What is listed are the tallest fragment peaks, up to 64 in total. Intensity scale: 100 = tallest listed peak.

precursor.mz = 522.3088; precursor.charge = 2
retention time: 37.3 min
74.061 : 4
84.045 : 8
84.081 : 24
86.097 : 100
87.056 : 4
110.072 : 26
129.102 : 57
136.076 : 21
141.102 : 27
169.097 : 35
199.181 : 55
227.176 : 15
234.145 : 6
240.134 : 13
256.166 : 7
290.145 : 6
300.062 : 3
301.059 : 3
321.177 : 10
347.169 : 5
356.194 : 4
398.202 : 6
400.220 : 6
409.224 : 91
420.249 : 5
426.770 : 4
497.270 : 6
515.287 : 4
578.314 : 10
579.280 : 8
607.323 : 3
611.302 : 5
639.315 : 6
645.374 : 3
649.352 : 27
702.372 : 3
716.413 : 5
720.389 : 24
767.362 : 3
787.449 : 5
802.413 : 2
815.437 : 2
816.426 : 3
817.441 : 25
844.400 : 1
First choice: LLPAASAVSSK - near certain, 99%
Modified residues: none
Error: +0.8 ppm
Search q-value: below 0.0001
Species: Mus musculus
Observed mass: 1042.603 Da
Residues whose order the peaks leave open: S6-A7, S10-K11
Fragment annotation: 84.08 (Imm-K-NH3), 86.10 (Imm-L/I), 129.10 (y1-H2O), 141.10 (internal PA-CO), 169.10 (internal PA), 199.18 (a2), 227.18 (b2), 234.15 (y2), 240.13 (internal PAA), 321.18 (y3), 398.20 (internal PAASA), 400.22 (y9-H2O++), 409.22 (y9++), 420.25 (y4), 497.27 (internal PAASAV), 578.31 (y6), 649.35 (y7), 702.37 (y8-H2O), 720.39 (y8), 817.44 (y9)

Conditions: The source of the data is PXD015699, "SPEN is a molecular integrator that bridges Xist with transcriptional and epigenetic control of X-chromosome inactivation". Sample: Mus musculus. The sample: material: nuclear extract; extract: GFP-trap immunoprecipitate. Proteolysis: trypsin. For these measurements the instrument was Q Exactive HF-X and fragmentation was done by HCD.